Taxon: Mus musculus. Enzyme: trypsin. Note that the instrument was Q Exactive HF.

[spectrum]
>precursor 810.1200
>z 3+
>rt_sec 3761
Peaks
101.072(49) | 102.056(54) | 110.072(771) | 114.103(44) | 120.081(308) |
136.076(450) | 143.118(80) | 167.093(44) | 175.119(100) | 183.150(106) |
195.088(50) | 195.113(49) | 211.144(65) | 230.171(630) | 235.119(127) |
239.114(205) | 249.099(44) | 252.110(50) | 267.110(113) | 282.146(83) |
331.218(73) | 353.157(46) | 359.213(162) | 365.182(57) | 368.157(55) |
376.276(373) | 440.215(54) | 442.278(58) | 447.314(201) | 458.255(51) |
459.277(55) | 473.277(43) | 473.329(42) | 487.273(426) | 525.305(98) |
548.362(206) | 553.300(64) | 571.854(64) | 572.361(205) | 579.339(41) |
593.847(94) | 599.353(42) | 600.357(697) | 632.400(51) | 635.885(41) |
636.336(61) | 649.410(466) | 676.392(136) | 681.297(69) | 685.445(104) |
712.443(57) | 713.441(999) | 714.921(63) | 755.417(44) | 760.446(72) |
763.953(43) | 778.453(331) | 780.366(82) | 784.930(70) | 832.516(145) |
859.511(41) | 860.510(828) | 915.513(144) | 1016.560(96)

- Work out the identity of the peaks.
  y1 +K(+229.16) at 376.276, y2 +A at 447.314, y3 +T at 548.362, y4 +T at 649.410, y5 +E at 778.453, y6 +H at 915.513, y6++ at 458.255, y7 +T at 1016.560, y13++ at 784.930, b1 +(+229.16)-E at 359.213, b2 +Q at 487.273, b3 +L at 600.357, b4 +L at 713.441, b5 +F at 860.510, y5-H2O at 760.446, a1 at 331.218, a2 at 459.277, a3 at 572.361, a4 at 685.445, a5 at 832.516, int. PP at 195.113, int. TH at 239.114, int. HE-H2O at 249.099, int. HE at 267.110, int. PPS at 282.146, int. THE at 368.157, int. PPSTG at 440.215, int. PPSTGL at 553.300, immonium Q at 101.072, immonium E at 102.056, immonium H at 110.072, immonium F at 120.081, tag ion at 230.171

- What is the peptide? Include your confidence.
  (+229.16)-EQLLFPPSTGLTHETTAK(+229.16) [90%]

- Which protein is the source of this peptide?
  Obscurin (Obscn, A2AAJ9), residues 7927 to 7944.

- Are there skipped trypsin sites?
  No site was missed.

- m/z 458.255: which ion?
  m/z 458.255 is y6++: the last 6 residues (HETTAK), charge 2+.

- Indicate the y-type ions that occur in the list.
  y1, y2, y3, y4, y5, y6, y7 and y13.